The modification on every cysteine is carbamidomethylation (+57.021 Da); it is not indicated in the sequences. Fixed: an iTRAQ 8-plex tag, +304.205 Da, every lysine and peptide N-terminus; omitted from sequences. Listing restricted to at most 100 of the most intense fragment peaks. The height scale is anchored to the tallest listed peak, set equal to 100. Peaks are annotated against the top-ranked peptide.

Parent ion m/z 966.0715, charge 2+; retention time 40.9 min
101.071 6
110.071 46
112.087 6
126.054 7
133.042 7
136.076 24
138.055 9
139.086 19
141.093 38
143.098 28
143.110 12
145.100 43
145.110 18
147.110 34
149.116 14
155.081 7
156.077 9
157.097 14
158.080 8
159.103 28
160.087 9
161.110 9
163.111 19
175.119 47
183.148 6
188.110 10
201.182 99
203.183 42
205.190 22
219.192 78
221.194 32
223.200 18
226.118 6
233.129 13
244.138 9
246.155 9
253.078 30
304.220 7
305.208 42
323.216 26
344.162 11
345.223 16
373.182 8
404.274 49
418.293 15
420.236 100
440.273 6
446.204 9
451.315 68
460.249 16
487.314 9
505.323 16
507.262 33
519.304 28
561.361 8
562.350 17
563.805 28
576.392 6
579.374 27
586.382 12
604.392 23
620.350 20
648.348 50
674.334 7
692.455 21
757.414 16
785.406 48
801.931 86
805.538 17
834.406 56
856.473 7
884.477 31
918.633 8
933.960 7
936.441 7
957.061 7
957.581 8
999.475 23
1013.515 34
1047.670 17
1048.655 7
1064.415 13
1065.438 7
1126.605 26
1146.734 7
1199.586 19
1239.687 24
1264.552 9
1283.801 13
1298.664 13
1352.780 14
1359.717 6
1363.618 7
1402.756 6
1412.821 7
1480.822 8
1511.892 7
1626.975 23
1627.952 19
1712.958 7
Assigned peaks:
- y1 +K, 451.32
- y2 +Q, 579.37
- y3 +I, 692.46
- y4 +L, 805.54
- y5 +I, 918.63
- y6 +E, 1047.67
- y7 +V, 1146.73
- y8 +H, 1283.80
- y9 +E, 1412.82
- y10 +V, 1511.89
- b1 +D, 420.24
- b2 +V, 519.30
- b3 +E, 648.35
- b4 +H, 785.41
- b5 +V, 884.48
- b6 +E, 1013.52
- b6^2, 507.26
- b7 +I, 1126.61
- b7^2, 563.81
- b8 +L, 1239.69
- b8^2, 620.35
- b9 +I, 1352.78
- b10 +Q, 1480.82
- y2-H2O, 561.36
- y2-NH3, 562.35
- a4, 757.41
- a5, 856.47
- p-H2O^2, 957.06
- Imm-Q, 101.07
- Imm-H, 110.07
Peptide candidates:
1. DVEHVEILIQK	high, 99%
Theoretical neutral mass: 1930.1349 Da
Bond coverage: 10 of 10
Neutral mass: 1930.128 Da

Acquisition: Derived from Penaeus vannamei. Enzyme: trypsin. Spectra from Q Exactive HF.